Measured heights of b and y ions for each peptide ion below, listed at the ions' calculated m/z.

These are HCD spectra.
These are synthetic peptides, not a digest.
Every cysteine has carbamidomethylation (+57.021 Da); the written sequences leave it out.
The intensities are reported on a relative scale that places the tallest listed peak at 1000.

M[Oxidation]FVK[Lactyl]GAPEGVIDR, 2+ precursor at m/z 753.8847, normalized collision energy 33
175.119	370 y1+
290.146	43 y2+
295.111	447 b2+
393.211	29 y7++
394.180	551 b3+
403.230	44 y3+
457.241	32 y9++
559.320	167 y5+
594.296	44 b4+
785.415	528 y7+
856.452	135 y8+
913.474	1000 y9+
1005.471	34 b9+
1113.590	772 y10+
1212.658	307 y11+
1359.727	45 y12+

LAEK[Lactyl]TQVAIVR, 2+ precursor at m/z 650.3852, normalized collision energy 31
175.119	299 y1+
185.128	468 b2+
274.187	331 y2+
308.171	81 b5++
314.171	150 b3+
343.221	7 y6++
387.271	268 y3+
393.745	32 y7++
421.735	7 b7++
458.309	467 y4+
493.803	120 y8++
514.287	82 b4+
557.377	282 y5+
615.335	28 b5+
685.436	405 y6+
743.393	45 b6+
786.483	1000 y7+
842.462	16 b7+
913.499	4 b8+
986.599	263 y8+
1115.642	284 y9+
1125.651	8 b10+
1186.679	92 y10+

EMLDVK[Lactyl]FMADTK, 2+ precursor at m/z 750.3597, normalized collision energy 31
147.113	1000 y1+
248.160	436 y2+
261.090	655 b2+
374.174	139 b3+
434.225	432 y4+
456.728	21 y7++
468.231	47 b7++
489.201	186 b4+
506.263	156 y8++
563.776	67 y9++
565.265	445 y5+
569.270	128 b9++
588.270	61 b5+
712.333	853 y6+
788.386	53 b6+
912.450	545 y7+
935.454	74 b7+
1011.518	378 y8+
1126.545	328 y9+
1137.532	11 b9+
1239.629	321 y10+

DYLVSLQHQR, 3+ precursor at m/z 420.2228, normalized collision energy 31
152.092	1 y2++
175.119	242 y1+
220.622	56 y3++
279.098	487 b2+
284.651	80 y4++
303.178	237 y2+
341.193	194 y5++
384.709	914 y6++
392.182	85 b3+
434.243	750 y7++
440.236	427 y3+
490.785	549 y8++
491.250	7 b4+
568.295	478 y4+
572.317	11 y9++
681.379	248 y5+
691.366	5 b6+
768.411	1000 y6+
867.480	78 y7+

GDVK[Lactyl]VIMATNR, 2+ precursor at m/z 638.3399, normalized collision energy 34
173.056	46 b2+
175.119	277 y1+
272.124	104 b3+
289.162	26 y2+
390.210	103 y3+
461.247	240 y4+
472.240	209 b4+
571.309	87 b5+
592.287	439 y5+
705.371	1000 y6+
804.440	907 y7+
987.518	31 b9+
1004.556	265 y8+

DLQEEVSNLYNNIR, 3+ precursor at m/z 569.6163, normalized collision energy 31
175.119	216 y1+
229.118	169 b2+
288.203	81 y2+
357.177	137 b3+
402.246	131 y3+
486.219	53 b4+
516.289	1000 y4+
615.262	72 b5+
679.352	884 y5+
714.330	134 b6+
792.436	134 y6+
801.362	8 b7+
906.479	97 y7+
915.405	34 b8+
993.511	133 y8+
1028.490	77 b9+
1092.580	41 y9+
1191.553	10 b10+

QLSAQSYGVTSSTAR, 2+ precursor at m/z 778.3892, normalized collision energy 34
175.119	172 y1+
242.150	283 b2+
329.182	139 b3+
347.204	42 y3+
400.219	71 b4+
434.236	48 y4+
521.268	136 y5+
615.310	35 b6+
622.315	348 y6+
721.384	150 y7+
778.405	1000 y8+
941.469	397 y9+
1028.501	849 y10+
1156.559	387 y11+
1227.596	294 y12+
1314.628	779 y13+
1427.713	37 y14+